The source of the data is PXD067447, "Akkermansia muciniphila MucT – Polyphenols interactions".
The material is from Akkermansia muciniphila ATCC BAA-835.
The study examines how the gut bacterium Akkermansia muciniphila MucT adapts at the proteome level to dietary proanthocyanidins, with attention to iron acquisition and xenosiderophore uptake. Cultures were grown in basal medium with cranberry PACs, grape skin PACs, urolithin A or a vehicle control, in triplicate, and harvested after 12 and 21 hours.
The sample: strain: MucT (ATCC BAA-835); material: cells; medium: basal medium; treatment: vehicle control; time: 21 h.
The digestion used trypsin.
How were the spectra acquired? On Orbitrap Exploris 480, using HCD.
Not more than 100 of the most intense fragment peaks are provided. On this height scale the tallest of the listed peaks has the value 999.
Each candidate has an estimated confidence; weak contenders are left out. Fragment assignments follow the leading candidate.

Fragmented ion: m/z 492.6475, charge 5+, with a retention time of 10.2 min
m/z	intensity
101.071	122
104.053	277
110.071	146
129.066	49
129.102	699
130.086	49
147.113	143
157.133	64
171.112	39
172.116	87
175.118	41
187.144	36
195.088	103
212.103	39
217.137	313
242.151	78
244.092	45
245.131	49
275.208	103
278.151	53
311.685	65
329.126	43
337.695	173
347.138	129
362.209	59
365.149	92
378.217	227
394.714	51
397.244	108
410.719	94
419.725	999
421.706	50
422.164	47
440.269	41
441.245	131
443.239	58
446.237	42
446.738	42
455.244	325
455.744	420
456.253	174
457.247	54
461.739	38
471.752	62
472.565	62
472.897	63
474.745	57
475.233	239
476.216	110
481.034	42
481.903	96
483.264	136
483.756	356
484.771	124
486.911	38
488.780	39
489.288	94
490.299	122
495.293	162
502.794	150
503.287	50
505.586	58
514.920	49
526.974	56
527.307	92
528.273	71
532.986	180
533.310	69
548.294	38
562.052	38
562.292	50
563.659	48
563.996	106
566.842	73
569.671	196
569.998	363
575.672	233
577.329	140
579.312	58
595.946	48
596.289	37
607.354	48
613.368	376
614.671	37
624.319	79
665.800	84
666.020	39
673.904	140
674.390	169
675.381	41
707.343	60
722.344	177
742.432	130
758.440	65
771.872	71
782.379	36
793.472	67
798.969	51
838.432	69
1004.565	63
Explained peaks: y1 (147.113) | y2 (275.208) | y5 (490.299) | y6 (577.329) | y7 (674.390) | y7²⁺ (337.695) | b2 (195.088) | b12²⁺ (665.800) | b13²⁺ (722.344) | b13³⁺ (481.903) | b14²⁺ (771.872) | b14³⁺ (514.920) | b16³⁺ (595.946) | y1-H2O (129.102) | y1-NH3 (130.086) | imm. Q (101.071) | imm. H (110.071)
Possible peptides:
1) GHCSYNRKPSAELVQDPSGGTKK	good, 90%
Mods: none; Molecular formula: C103H167N33O35S; Calculated mass: 2458.2023 Da; Error: -0.5 ppm; Share of listed intensity explained: 21%; Bond coverage: 9 of 22; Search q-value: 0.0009; Protein match: exo-alpha-sialidase (Amuc_1547, B2ULI1); Protein positions: 410-432; Organism: Akkermansia muciniphila; Observed mass: 2458.201 Da; Residues the ladder does not order: G1-H2, C3-E12, Q15-D16, G19-T21